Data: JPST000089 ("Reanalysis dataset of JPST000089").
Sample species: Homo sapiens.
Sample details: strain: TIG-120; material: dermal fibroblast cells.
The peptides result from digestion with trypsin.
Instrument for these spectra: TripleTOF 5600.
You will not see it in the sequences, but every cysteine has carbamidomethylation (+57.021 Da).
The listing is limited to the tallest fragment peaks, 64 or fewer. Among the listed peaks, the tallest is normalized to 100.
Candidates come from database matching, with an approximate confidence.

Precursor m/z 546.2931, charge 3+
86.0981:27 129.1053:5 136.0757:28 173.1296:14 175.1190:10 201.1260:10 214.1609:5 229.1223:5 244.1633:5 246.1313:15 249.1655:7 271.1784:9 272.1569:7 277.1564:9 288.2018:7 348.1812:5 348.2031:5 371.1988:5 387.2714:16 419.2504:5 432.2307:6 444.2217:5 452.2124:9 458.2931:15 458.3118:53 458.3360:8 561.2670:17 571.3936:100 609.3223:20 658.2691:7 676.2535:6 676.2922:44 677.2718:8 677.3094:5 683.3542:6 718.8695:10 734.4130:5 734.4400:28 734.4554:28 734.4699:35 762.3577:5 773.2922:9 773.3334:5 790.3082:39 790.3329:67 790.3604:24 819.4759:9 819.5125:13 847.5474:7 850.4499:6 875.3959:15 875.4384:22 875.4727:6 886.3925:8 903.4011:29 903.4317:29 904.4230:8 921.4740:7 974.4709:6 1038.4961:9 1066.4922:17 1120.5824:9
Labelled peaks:
175.1190	y1
288.2018	y2
387.2714	y3
458.3118	y4
571.3936	y5
734.4554	y6
847.5474	y7
561.2670	b5
676.2922	b6
790.3329	b7
903.4317	b8
452.2124	b8^2
1066.4922	b9
271.1784	y2-NH3
658.2691	b6-H2O
886.3925	b8-NH3
277.1564	int. LY
86.0981	Imm-L/I
136.0757	Imm-Y
Best candidate: RTSSEDNLYLAVLR (almost certain)
Intensity explained: 51%
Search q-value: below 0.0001
Neutral mass: 1635.857 Da
Order taken from the database: R1-E5